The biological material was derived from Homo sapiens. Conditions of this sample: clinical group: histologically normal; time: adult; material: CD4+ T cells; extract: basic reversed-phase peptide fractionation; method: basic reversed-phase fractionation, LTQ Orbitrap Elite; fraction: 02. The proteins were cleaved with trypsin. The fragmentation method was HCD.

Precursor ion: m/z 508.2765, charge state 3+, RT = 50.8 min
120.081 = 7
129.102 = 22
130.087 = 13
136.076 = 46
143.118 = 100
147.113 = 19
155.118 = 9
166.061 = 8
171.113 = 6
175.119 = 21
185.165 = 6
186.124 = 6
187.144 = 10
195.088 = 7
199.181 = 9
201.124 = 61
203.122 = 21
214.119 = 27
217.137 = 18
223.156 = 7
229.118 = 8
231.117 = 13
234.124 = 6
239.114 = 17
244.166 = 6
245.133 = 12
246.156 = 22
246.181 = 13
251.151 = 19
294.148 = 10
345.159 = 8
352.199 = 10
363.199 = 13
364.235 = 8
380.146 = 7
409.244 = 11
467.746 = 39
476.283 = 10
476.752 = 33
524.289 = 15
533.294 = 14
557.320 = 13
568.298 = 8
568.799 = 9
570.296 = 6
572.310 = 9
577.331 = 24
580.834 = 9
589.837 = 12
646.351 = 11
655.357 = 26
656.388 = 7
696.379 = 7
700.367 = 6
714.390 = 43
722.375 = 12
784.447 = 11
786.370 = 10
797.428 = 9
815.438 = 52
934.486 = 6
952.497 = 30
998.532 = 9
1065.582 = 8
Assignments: y1 +R (175.119) | y3 +TS (363.199) | y4 +I (476.283) | y5 +T (577.331) | y6 +H (714.390) | y7 +T (815.438) | y8 +H (952.497) | y8 2+ (476.752) | y9 +L (1065.582) | y9 2+ (533.294) | y10 2+ +L (589.837) | y11 2+ +M (655.357) | b2 +(+43.01)-AV (214.119) | b3 +M (345.159) | y6-H2O (696.379) | y7-H2O (797.428) | y8-H2O (934.486) | y8-H2O 2+ (467.746) | y9-H2O 2+ (524.289) | y10-H2O 2+ (580.834) | y11-H2O 2+ (646.351) | a2 (186.124) | int. LHT (352.199) | int. LLH (364.235)
Top hit: (+43.01)-AVMLLHTHTITSR
Probability: 99%
Molecular formula: C65H111N21O19S
Calculated monoisotopic mass: 1521.8086 Da
Precursor error: -0.6 ppm
Order not shown by the fragments: A1-V2, T11-S12